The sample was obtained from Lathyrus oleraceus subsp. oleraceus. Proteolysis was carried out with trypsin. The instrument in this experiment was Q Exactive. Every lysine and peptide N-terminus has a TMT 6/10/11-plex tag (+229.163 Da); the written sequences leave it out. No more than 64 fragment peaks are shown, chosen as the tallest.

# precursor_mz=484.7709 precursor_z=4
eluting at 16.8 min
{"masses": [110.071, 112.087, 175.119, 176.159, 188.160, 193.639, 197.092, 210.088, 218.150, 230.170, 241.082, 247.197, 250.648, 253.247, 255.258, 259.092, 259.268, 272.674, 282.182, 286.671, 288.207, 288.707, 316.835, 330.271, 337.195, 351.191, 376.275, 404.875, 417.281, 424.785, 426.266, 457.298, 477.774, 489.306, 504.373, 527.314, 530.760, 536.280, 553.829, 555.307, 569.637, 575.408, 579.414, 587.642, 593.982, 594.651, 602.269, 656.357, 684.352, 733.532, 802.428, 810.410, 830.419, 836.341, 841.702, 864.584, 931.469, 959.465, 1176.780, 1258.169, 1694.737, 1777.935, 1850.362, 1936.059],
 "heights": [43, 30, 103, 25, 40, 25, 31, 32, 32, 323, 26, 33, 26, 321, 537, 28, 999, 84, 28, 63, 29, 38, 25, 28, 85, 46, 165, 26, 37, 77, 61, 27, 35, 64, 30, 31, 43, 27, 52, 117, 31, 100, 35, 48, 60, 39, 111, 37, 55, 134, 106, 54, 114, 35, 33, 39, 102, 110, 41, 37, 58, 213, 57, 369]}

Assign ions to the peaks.
- y1, 376.275
- y2, 733.532
- y3++, 424.785
- y4++, 489.306
- y5++, 553.829
- b1++, 193.639
- b3++, 286.671
- b4++, 351.191
- b5, 830.419
- b6, 959.465
- b8++, 602.269
- b2-NH3, 426.266
- b3-NH3, 555.307
- b4-NH3, 684.352
- a5, 802.428
- a6, 931.469
- precursor, 1936.059
- immonium R-NH3, 112.087
- whole tag, 230.170

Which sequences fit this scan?
RGEEEEEDKK, confident, 99%

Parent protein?
Legumin A2 (LEGA2, P15838, Pisum sativum), residues 310 to 319 (not unique: other genes encoding it, 3).

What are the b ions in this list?
b1, b3, b4, b5, b6 and b8.

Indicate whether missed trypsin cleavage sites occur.
2, after R1 and K9.

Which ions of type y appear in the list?
y1, y2, y3, y4 and y5.